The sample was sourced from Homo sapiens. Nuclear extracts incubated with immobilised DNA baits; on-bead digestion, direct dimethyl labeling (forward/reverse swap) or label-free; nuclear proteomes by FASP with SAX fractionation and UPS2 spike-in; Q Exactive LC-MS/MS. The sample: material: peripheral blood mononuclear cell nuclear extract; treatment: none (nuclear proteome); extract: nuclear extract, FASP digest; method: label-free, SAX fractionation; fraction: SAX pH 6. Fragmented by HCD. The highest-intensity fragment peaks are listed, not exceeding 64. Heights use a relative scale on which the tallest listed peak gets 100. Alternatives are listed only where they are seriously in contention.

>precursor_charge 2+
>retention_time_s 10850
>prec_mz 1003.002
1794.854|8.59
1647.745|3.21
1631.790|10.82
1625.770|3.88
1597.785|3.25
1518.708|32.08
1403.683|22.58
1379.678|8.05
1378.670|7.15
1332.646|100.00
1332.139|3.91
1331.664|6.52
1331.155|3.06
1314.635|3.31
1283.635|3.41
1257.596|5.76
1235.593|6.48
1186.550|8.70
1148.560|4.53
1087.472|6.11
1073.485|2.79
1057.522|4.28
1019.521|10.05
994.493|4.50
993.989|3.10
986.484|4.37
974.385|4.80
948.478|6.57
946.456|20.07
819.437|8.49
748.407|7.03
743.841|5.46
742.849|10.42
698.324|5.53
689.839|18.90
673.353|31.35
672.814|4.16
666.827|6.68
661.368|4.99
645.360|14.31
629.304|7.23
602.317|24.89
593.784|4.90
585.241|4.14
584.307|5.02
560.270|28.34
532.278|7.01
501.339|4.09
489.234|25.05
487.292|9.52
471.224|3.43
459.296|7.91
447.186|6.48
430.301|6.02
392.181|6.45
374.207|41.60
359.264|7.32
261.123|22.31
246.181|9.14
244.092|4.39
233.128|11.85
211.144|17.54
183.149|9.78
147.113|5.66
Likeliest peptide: IPYLDAPSEAEASC(cam)AALVK
Match probability: 99%
Monoisotopic mass: 2003.9874 Da
Matched intensity: 81%
Backbone bonds with an ion: 18 of 18
Source protein: Flap endonuclease 1 (FEN1, P39748)
Protein positions: 150-168
Precursor neutral mass: 2003.989 Da
Residues the ladder does not order: none
Peak annotations: 147.113: y1; 183.149: a2; 211.144: b2; 233.128: internal-PY-28; 246.181: y2; 261.123: internal-PY; 359.264: y3; 374.207: b3; 392.181: internal-YLD; 430.301: y4; 459.296: a4; 487.292: b4; 489.234: internal-PYLD; 501.339: y5; 560.270: internal-PYLDA; 584.307: b5-18; 602.317: b5; 645.360: a6; 661.368: y6; 666.827: y13^2; 673.353: b6; 748.407: y7; 819.437: y8; 946.456: y18^2; 948.478: y9; 986.484: b9; 993.989: precursor-18^2; 994.493: precursor-17^2; 1019.521: y10; 1057.522: b10; 1148.560: y11; 1186.550: b11; 1235.593: y12; 1257.596: b12; 1314.635: y13-18; 1332.646: y13; 1403.683: y14; 1518.708: y15; 1631.790: y16; 1794.854: y17